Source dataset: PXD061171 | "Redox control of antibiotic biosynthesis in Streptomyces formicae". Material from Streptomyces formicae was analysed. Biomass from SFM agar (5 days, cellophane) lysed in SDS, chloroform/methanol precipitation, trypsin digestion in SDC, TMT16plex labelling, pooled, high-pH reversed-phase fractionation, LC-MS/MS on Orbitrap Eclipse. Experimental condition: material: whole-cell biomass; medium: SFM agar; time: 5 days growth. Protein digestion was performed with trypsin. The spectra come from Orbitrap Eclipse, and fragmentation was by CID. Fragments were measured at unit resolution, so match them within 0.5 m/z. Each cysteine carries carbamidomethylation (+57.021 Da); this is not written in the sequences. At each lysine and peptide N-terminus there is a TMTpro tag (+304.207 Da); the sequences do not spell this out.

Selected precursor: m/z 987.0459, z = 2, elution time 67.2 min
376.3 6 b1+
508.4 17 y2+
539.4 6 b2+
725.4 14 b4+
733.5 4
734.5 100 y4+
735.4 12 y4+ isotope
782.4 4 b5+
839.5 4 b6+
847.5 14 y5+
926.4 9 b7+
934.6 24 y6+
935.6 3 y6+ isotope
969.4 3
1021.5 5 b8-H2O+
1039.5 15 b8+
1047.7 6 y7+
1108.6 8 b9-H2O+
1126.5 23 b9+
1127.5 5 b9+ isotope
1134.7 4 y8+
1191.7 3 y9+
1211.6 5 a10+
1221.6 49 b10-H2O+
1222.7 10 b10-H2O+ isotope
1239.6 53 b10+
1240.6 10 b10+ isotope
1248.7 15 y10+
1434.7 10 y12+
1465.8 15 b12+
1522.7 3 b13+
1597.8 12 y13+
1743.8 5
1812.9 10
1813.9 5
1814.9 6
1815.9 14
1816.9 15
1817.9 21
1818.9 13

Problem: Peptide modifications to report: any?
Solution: Nope.

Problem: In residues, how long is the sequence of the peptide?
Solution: Residue count: 14.

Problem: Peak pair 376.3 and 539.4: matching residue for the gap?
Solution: The observed gap, 163.1, agrees with the residue mass of tyrosine (Y), 163.1.

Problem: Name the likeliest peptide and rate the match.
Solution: AYGEGGSLSLPEGK
Probability: 0.99
Alternatives: none

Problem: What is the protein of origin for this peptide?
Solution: Aldehyde dehydrogenase, PaaZ (KY5_4116c, A0A291QCD0), residues 40 to 53.

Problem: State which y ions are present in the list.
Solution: y2, y4, y5, y6, y7, y8, y9, y10, y12 and y13.

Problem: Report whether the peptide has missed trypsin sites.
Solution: The peptide contains none.

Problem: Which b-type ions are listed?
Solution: b1, b2, b4, b5, b6, b7, b8, b9, b10, b12 and b13.